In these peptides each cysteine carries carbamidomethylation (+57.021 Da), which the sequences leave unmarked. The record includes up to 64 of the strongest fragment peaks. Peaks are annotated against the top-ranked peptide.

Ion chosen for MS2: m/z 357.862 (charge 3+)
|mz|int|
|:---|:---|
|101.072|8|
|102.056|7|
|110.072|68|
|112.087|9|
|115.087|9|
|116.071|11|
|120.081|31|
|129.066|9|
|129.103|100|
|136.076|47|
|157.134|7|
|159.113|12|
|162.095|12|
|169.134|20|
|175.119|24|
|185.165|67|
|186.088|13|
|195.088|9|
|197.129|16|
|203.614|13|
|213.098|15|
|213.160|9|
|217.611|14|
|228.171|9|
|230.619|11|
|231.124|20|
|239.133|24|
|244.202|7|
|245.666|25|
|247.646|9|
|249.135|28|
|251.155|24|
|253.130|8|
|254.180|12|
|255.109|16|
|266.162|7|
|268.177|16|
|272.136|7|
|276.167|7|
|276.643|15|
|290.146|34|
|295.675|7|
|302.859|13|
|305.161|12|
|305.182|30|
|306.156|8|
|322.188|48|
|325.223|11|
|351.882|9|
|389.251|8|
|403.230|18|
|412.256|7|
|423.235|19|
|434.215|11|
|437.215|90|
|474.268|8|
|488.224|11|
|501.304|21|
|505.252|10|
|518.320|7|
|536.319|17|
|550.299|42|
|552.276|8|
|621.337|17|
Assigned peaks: 322.19 y_2+, 437.22 y_3+, 550.30 y_4+, 621.34 y_5+, 266.16 b_2+, 162.10 b_3++, 305.16 y_2-NH3+, 249.14 b_2-NH3+, 306.16 b_3-NH3+, 434.22 b_4-NH3+, 217.61 b_4-NH3++, 505.25 b_5-NH3+, 253.13 b_5-NH3++, 101.07 imm Q, 110.07 imm H, 112.09 imm R-NH3, 120.08 imm F
Ranking:
#1 KHGQALDRF, probability 99%
Theoretical neutral mass: 1070.5621 Da; Explained intensity: 34%; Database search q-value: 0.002; Source protein: WSC domain-containing protein (BOX15_Mlig001771g1, A0A267GHV5); Position in protein: 37-45; Neutral mass: 1070.564 Da; Order taken from the database: K1-H2, R8-F9

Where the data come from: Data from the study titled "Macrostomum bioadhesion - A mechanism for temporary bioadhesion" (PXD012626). The sample originates from Macrostomum lignano. Conditions of this sample: strain: DV1; material: tail tissue; extract: deglycosylated. Proteins were subjected to digestion with Lys-N. Fragmentation: HCD; instrument: Q Exactive.